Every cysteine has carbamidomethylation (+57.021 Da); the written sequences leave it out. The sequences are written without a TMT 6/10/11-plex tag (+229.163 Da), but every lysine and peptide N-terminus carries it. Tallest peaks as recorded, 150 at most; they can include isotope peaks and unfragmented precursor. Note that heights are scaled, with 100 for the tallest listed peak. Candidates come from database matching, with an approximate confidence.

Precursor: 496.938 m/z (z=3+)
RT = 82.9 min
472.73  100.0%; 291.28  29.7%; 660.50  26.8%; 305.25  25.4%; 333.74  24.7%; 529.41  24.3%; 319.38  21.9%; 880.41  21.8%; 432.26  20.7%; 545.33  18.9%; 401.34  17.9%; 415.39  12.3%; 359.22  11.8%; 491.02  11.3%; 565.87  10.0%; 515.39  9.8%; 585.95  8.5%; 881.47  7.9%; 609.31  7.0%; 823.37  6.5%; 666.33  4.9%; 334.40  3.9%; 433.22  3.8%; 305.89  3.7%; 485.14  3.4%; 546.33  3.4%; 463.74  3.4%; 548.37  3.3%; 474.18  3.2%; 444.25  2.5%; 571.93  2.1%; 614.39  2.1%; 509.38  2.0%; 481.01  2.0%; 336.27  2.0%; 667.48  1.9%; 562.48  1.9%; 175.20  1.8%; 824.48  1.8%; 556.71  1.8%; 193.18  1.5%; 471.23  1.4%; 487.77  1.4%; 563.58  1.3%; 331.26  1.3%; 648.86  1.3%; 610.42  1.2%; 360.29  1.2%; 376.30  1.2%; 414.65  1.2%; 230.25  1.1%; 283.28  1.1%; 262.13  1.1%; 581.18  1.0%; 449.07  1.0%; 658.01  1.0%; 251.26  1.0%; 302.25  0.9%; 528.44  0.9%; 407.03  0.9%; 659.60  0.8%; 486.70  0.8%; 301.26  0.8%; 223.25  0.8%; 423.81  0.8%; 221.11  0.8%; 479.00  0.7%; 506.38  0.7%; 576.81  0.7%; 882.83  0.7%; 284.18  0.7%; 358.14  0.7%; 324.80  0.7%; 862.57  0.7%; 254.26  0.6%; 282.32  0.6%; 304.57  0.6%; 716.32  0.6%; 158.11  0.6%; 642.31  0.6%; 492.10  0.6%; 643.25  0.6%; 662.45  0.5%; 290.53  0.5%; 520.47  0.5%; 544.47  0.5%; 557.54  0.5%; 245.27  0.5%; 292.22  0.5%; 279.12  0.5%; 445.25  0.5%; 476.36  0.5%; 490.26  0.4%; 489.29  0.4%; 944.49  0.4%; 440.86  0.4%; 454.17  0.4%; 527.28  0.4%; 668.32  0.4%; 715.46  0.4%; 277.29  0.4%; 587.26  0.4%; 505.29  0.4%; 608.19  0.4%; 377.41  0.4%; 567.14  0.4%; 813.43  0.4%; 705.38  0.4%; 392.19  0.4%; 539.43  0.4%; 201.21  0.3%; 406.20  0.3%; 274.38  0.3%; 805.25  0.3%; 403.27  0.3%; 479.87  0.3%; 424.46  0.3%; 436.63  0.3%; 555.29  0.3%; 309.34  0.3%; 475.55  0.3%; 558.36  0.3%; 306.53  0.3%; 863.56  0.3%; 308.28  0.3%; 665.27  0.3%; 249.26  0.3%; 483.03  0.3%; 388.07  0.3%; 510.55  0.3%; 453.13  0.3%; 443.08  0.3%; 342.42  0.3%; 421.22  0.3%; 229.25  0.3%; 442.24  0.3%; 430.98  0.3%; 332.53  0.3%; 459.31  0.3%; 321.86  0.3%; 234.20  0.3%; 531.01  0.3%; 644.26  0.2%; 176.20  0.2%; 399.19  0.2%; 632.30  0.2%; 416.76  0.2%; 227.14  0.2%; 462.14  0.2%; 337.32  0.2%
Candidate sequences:
#1 ELHGYDLLGSR	0.99
Mods: only the fixed ones
Molecular formula: C63[13C]4H106N17[15N]O20
Calculated mass: 1487.7935 Da
Matched intensity: 69%
Bond coverage: 9 of 10
Protein: Cyclin fold protein (PAPYR_2924, A0ABQ8URJ7)
Position in protein: 434-444
Neutral mass: 1487.792 Da
Annotation: 432.26 -> y4 | 545.33 -> y5 | 660.50 -> y6 | 823.37 -> y7 | 880.41 -> y8 | 509.38 -> y9++ | 565.87 -> y10++ | 359.22 -> b1 | 609.31 -> b3 | 305.25 -> b3++ | 666.33 -> b4 | 333.74 -> b4++ | 415.39 -> b5++ | 472.73 -> b6++ | 529.41 -> b7++ | 585.95 -> b8++ | 614.39 -> b9++ | 463.74 -> b6-H2O++ | 444.25 -> a2 | 491.02 -> parent-H2O+++ | 360.29 -> b1 iso1 | 433.22 -> y4 iso1 | 546.33 -> y5 iso1 | 610.42 -> b3 iso1 | 667.48 -> b4 iso1 | 824.48 -> y7 iso1 | 881.47 -> y8 iso1

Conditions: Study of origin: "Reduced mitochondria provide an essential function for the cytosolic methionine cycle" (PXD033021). Biological source: Paratrimastix pyriformis. The sample: material: cells; tmt channels: differential centrifugation subcellular fractions (LOPIT). Protein cleavage by trypsin. MS instrument: Orbitrap Fusion | fragmentation: CID. Fragment tolerance: 0.5 m/z.